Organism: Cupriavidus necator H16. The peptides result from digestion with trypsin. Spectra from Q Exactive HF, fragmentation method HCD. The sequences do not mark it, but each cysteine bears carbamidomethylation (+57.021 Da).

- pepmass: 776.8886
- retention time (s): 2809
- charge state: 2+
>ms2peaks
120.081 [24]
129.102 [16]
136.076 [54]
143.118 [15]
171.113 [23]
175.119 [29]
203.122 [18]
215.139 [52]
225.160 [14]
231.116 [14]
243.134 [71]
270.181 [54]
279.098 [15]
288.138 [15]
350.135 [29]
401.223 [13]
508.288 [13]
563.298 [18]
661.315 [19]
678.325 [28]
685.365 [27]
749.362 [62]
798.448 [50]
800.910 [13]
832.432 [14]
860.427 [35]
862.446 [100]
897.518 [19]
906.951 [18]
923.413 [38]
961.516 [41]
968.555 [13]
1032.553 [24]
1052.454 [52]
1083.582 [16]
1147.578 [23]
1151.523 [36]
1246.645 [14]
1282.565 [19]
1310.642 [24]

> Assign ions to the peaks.
* 175.119 = y1+
* 563.298 = y4+
* 678.325 = y5+
* 749.362 = y6+
* 862.446 = y7+
* 961.516 = y8+
* 1032.553 = y9+
* 1147.578 = y10+
* 1310.642 = y11+
* 243.134 = b2+
* 685.365 = y6-CH4SO+
* 798.448 = y7-CH4SO+
* 897.518 = y8-CH4SO+
* 968.555 = y9-CH4SO+
* 1083.582 = y10-CH4SO+
* 1246.645 = y11-CH4SO+
* 215.139 = a2+
* 279.098 = int(YD)
* 350.135 = int(YDA)
* 136.076 = immonium Y

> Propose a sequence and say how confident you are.
#1 LEYDAVLADM(+15.99)LQR [confident, 99%]
Another precursor seems to contribute: IGVMVEFDGDEAAAK (2+), giving b2+ 171.113, b3+ 270.181, b4+ 401.223, y7+ 661.315, y9+ 923.413, y10+ 1052.454, y11+ 1151.523, y12+ 1282.565